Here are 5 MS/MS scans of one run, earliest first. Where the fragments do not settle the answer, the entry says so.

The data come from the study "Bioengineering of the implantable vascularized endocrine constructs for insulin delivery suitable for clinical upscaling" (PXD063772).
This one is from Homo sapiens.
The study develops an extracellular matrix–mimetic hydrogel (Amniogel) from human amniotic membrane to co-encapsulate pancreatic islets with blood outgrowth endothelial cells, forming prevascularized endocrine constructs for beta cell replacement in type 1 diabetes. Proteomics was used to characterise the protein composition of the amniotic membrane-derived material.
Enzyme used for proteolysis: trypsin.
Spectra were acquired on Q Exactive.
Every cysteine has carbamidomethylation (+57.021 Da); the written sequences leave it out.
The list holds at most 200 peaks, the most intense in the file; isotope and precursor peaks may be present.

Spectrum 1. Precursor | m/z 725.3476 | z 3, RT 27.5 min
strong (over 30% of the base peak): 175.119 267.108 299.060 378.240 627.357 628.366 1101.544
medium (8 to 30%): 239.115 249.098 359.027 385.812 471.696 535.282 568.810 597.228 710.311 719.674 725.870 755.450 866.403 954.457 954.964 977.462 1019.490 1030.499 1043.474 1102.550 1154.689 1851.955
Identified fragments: 175.119 is y1, 239.115 is a2, 249.098 is b2-H2O, 267.108 is b2, 471.696 is b8-H2O²⁺, 597.228 is b5, 627.357 is y5, 628.366 is y5 iso1, 710.311 is b6, 719.674 is precursor-NH3³⁺, 755.450 is y6, 954.457 is y16²⁺, 954.964 is y16²⁺ iso1, 1030.499 is y8, 1101.544 is y9, 1102.550 is y9 iso1
Rank 1: HESENLYSIACDKPQQVR [0.90]

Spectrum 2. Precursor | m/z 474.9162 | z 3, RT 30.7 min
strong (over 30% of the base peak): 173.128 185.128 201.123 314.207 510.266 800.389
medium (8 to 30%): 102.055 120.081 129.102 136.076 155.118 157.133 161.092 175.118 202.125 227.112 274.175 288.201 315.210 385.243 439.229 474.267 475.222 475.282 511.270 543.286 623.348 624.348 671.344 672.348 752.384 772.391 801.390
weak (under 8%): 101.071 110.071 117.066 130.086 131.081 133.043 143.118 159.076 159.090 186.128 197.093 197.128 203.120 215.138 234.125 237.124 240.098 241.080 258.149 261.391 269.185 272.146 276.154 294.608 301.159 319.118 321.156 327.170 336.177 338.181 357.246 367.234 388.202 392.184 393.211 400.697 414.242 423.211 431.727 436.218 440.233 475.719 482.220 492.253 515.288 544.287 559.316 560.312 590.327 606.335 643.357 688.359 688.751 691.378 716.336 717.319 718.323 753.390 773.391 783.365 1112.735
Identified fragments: 101.071 is Q immonium, 120.081 is F immonium, 133.043 is C(cam) immonium, 173.128 is a2, 175.118 is y1, 201.123 is b2, 202.125 is b2 iso1, 288.201 is y2, 314.207 is b3, 315.210 is b3 iso1, 357.246 is a4, 367.234 is b4-H2O, 385.243 is b4
Rank 1: TVIADQFTVCLR [0.70]; else something else [0.30]

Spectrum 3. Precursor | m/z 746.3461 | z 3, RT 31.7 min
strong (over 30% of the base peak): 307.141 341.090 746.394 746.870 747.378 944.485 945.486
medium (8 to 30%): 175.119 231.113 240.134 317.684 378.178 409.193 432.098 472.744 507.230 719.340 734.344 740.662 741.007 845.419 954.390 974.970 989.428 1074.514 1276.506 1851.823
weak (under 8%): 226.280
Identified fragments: 307.141 is y2, 378.178 is y3, 432.098 is b3-NH3, 472.744 is y8²⁺, 507.230 is y4, 734.344 is y6, 740.662 is precursor-NH3³⁺, 845.419 is y14²⁺, 944.485 is y8, 945.486 is y8 iso1, 974.970 is y16²⁺, 1276.506 is b10-NH3
Rank 1: QCCVM(+15.99)NNLKEPLNLEACK [0.90]

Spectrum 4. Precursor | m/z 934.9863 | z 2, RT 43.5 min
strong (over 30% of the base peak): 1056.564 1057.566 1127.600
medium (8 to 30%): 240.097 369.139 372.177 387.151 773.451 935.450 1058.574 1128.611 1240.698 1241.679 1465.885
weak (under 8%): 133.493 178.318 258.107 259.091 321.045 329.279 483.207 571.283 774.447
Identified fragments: 240.097 is b2-H2O, 258.107 is b2, 259.091 is internal EE, 369.139 is b3-H2O, 372.177 is internal EEL, 387.151 is b3, 773.451 is y7, 1056.564 is y10, 1057.566 is y10 iso1, 1058.574 is y10 iso2, 1127.600 is y11, 1128.611 is y11 iso1, 1240.698 is y12
Rank 1: EQEELLAPADGTVELVR [0.90]

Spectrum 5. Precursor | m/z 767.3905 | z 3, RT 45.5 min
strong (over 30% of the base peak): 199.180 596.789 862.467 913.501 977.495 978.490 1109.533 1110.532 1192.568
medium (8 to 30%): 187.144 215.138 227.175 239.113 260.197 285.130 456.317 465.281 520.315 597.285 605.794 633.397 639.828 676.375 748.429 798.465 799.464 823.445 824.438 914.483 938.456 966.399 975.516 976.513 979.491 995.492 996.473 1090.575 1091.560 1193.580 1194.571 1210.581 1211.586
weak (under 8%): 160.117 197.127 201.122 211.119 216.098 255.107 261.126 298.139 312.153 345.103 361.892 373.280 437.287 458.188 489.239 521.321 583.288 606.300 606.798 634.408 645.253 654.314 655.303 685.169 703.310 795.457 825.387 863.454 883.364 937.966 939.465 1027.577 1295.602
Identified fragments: 187.144 is y3²⁺, 197.127 is internal IT-H2O, 199.180 is a2, 211.119 is internal TH-CO, 215.138 is internal IT, 216.098 is internal NT, 227.175 is b2, 239.113 is internal TH, 260.197 is y2, 261.126 is internal IM(+15.99), 345.103 is internal DND, 373.280 is y3, 437.287 is a4, 456.317 is y4-CH4SO, 458.188 is internal LDND, 465.281 is b4, 489.239 is b9-NH3²⁺, 520.315 is y4, 521.321 is y4 iso1, 596.789 is b11-NH3²⁺, 597.285 is b11-NH3²⁺ iso1, 633.397 is y5, 676.375 is b6, 748.429 is y6, 798.465 is y7-CH4SO, 799.464 is y7-CH4SO iso1, 823.445 is b7, 825.387 is b15-NH3²⁺, 862.467 is y7, 913.501 is y8-CH4SO, 977.495 is y8, 978.490 is y8 iso1, 979.491 is y8 iso2, 1090.575 is y9, 1192.568 is b11-NH3, 1193.580 is b11-NH3 iso1
Rank 1: IITHPNFNGNTLDNDIM(+15.99)LIK via the M+1 peak [0.90]